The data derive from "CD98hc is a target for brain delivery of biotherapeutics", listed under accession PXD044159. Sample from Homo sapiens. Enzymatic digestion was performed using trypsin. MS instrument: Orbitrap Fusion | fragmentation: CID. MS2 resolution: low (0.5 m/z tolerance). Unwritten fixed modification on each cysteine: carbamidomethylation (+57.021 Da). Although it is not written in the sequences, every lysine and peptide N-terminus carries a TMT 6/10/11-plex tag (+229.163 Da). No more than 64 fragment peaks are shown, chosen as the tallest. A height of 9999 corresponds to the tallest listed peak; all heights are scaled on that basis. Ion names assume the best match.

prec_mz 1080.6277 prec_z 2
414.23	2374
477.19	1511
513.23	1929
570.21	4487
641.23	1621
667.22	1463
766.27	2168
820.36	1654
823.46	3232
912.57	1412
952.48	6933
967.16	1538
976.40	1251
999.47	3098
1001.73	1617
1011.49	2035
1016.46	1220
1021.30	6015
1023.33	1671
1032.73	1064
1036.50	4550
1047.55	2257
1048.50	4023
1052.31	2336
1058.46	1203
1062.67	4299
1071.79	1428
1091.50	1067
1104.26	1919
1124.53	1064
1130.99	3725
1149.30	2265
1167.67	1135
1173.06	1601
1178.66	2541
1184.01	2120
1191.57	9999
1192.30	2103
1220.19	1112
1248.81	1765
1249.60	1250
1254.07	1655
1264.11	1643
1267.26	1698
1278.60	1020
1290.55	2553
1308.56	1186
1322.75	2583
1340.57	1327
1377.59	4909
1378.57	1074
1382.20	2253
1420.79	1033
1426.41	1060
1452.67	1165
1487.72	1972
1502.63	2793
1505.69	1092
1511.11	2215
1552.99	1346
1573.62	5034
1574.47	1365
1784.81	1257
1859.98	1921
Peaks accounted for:
mz,ion
477.19,y2
820.36,y5
1036.50,y7
1248.81,y9
1859.98,y14
414.23,b2
912.57,b6
1011.49,b7
1124.53,b8
1340.57,b10
1784.81,b14
1487.72,y11-17
766.27,b5-18
1322.75,b10-18
1452.67,b11-17
1071.79,p-18^2
Match: AILEQQVLSEELTTK (firm)
Modifications: only the fixed ones
Calculated monoisotopic mass: 2159.2455 Da
Intensity explained: 21%
Backbone bonds with an ion: 8 of 14
Protein's organism: Homo sapiens